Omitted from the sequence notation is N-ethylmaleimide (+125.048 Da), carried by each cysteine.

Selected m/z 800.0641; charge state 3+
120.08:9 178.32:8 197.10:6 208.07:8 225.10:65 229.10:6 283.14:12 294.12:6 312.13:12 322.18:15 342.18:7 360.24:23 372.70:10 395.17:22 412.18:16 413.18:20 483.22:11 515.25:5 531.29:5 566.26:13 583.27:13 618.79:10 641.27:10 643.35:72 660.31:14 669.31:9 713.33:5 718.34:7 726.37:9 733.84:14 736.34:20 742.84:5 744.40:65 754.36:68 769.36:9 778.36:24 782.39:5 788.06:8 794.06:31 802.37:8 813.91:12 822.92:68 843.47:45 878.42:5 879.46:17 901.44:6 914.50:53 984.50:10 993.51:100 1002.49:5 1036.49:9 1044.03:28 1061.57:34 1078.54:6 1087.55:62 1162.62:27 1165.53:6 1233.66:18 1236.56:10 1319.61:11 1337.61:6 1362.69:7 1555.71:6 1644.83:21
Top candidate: SHSTPMLPGQEATFAVTPADGRK (confidence 0.99)
Chemical formula: C103H164N30O34S
Precursor error: -1.8 ppm
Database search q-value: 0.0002
Source protein: BY PROTMAP: gi|472586765|gb|EMS24284.1| ABC metal ion transporter, putative [Rhodosporidium toruloides NP11] gi|647398178|emb|CDR41822.1| RHTO0S06e06766g1_1 [Rhodosporidium toruloides] (FGENESH: predicted gene_3.451, A0A0K3C8S5)
Assigned peaks:
993.51 → y19(2+)
643.35 → y6
754.36 → b7
822.92 → y16(2+)
744.40 → y7
225.10 → b2
1087.55 → y21(2+)
914.50 → y9
843.47 → y8
1061.57 → y10
794.06 → prec-H2O(3+)
1044.03 → y20(2+)
1162.62 → y11
778.36 → b15(2+)
360.24 → y3
395.17 → b4-H2O
1644.83 → y16
736.34 → b7-H2O
413.18 → b4
1233.66 → y12
879.46 → y17(2+)
412.18 → PGQE internal
322.18 → y6(2+)
733.84 → b14-H2O(2+)
660.31 → b13-H2O(2+)
583.27 → b11(2+)
283.14 → PGQ internal
813.91 → y16-H2O(2+)
312.13 → b3
483.22 → PGQEA internal
1319.61 → b13-H2O
984.50 → y19-H2O(2+)
1236.56 → b12
641.27 → b6
372.70 → y7(2+)
618.79 → b12(2+)
769.36 → b15-H2O(2+)
669.31 → b13(2+)
120.08 → F immonium
1036.49 → b10
1362.69 → y13
342.18 → PML internal
1337.61 → b13
1078.54 → y21-H2O(2+)
229.10 → PM internal
294.12 → b3-H2O
1165.53 → b11
1555.71 → b15
197.10 → a2
878.42 → b17(2+)
742.84 → b14(2+)
531.29 → y10(2+)

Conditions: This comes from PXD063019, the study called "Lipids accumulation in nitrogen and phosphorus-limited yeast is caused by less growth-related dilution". Species listed for the study: Yarrowia lipolytica and Rhodotorula toruloides. Sample details: strain: IFO0880; material: cells; method: label-free data-dependent acquisition, Orbitrap Fusion Lumos. Enzyme: trypsin. Fragmentation mode: HCD.